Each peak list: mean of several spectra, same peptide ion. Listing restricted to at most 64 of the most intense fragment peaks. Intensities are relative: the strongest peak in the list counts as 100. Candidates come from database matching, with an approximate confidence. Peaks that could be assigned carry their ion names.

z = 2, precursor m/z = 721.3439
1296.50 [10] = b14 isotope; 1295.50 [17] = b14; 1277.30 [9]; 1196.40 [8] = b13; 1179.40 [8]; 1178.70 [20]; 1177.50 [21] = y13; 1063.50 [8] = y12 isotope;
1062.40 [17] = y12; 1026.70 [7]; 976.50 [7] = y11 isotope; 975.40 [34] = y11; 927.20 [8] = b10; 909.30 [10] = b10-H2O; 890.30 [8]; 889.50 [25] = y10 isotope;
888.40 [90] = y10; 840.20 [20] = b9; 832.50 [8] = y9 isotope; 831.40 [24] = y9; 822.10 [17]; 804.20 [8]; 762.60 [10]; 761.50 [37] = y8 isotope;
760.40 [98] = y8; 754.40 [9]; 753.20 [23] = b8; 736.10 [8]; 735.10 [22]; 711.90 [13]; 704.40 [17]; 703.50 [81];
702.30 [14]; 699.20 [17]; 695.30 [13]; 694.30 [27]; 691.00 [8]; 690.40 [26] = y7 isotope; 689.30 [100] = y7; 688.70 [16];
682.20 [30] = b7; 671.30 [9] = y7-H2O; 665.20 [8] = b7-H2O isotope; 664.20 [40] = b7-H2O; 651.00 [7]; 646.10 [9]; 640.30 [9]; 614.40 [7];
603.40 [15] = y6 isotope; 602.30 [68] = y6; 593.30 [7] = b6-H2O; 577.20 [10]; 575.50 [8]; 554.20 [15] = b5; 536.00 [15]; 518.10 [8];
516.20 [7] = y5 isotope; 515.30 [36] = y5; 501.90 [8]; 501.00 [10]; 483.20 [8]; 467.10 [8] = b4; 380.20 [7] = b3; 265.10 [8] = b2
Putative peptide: YTDSSGAASSPTAVK, 0.99
Modified residues: none | Chemical formula: C60H96N16O25 | Theoretical neutral mass: 1440.6733 Da | Explained intensity: 66% | From protein: Flagellin (fliC, P04949) | Location: 346-360 | Organism: Escherichia coli | Residues whose order the peaks leave open: Y1-T2, P11-A13

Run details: The analysed material came from Escherichia coli. The technique used to fragment the peptides was CID. Fragments were measured at unit resolution, so match them within 0.5 m/z.